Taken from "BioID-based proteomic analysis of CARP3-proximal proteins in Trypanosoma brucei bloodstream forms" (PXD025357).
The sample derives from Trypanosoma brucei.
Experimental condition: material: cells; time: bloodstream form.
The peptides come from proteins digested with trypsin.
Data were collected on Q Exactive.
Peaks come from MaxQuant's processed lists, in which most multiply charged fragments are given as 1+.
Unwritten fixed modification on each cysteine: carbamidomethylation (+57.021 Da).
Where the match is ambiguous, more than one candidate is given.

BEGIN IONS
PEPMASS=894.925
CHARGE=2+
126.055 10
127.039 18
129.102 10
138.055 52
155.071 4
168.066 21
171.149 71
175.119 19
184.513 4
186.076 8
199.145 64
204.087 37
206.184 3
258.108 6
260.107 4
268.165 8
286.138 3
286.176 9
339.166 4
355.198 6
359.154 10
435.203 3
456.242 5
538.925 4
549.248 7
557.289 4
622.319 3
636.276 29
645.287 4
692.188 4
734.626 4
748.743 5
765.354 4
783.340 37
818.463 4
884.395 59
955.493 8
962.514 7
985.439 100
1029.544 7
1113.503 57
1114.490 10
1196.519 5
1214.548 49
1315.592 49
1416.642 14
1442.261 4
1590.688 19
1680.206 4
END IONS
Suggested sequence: VVSSTTTQTTFSNMER
Match confidence: secure, 99%
Elemental formula: C73H121N21O29S
Explained intensity: 69%
Bond coverage: 13 of 15
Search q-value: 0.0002
Residues whose order the peaks leave open: M14-E15
What each peak is:
m/z 175.119: y1
m/z 435.203: y3
m/z 549.248: y4
m/z 636.276: y5
m/z 783.340: y6
m/z 884.395: y7
m/z 985.439: y8
m/z 1113.503: y9
m/z 1214.548: y10
m/z 1315.592: y11
m/z 1416.642: y12
m/z 1590.688: y14
m/z 199.145: b2
m/z 286.176: b3
m/z 268.165: b3-H2O
m/z 355.198: b4-H2O
m/z 456.242: b5-H2O
m/z 557.289: b6-H2O
m/z 171.149: a2